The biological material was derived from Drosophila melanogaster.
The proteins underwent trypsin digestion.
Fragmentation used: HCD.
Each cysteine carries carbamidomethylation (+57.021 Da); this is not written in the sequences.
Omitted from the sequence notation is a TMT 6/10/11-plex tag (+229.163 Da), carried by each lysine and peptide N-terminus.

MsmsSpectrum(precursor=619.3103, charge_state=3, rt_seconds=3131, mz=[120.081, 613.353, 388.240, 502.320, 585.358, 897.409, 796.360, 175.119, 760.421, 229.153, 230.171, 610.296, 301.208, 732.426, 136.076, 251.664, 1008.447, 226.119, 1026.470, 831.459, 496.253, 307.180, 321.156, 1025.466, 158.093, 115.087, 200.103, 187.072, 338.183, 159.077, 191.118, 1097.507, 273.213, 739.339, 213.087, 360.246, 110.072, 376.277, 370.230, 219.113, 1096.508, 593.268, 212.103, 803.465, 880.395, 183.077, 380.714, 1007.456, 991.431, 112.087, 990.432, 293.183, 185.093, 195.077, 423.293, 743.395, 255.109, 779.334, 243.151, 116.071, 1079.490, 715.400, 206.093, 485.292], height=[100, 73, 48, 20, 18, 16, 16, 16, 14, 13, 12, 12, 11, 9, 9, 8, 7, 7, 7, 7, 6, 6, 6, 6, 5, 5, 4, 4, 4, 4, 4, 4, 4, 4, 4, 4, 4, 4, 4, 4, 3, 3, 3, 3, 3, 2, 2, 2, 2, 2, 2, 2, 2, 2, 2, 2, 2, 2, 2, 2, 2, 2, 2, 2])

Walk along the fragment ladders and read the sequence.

The precursor appears at m/z 619.3103 with charge 3+; its neutral mass is 1854.909 Da.

For the y series, read from the C-terminus and start from water plus a proton (19.018):
y1 175.119: +156.101 = R
y2 338.183: +163.064 = Y
y4 496.253: +158.070 = tentatively A + S, or G + T, order unknown
y5 610.296: +114.043 = N
y6 739.339: +129.043 = E
y7 796.360: +57.021 = G
y8 897.409: +101.049 = T
y9 1025.466: +128.057 = Q
y10 1096.508: +71.042 = A
From: last y ion; to: whole peptide (MH+); difference: 759.41 = an unassigned stretch

b ions, from the N-terminus, starting at a proton (1.007):
b1 301.208: +300.201 = A with the terminal +229.16
b2 388.240: +87.032 = S
b3 485.292: +97.052 = P
b4 613.353: +128.061 = Q
b5 760.421: +147.068 = F
b6 831.459: +71.038 = A

Together the steps give ASPQFAQTGEN[gap 158.070]YR, with each open stretch written as its mass.

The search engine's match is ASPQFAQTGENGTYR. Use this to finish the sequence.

GT weighs 158.069, for the gap of 158.070.
Calculated mass 1854.906 Da; observed 1854.909 Da.

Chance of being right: 99%
Fragment assignments: 175.12 y1, 338.18 y2, 496.25 y4, 610.30 y5, 739.34 y6, 796.36 y7, 897.41 y8, 1025.47 y9, 1096.51 y10, 301.21 b1, 388.24 b2, 485.29 b3, 613.35 b4, 760.42 b5, 831.46 b6, 158.09 y1-NH3, 321.16 y2-NH3, 593.27 y5-NH3, 779.33 y7-NH3, 1007.46 y9-H2O, 1008.45 y9-NH3, 370.23 b2-H2O, 743.40 b5-NH3, 273.21 a1, 360.25 a2, 585.36 a4, 732.43 a5, 803.47 a6, 159.08 internal TG, 185.09 internal SP, 187.07 internal GE, 191.12 internal FA-CO, 200.10 internal AQ, 219.11 internal FA, 226.12 internal PQ, 112.09 immonium R-NH3, 120.08 immonium F, 136.08 immonium Y, 230.17 intact tag, 1026.47 y9 iso1, 1097.51 y10 iso1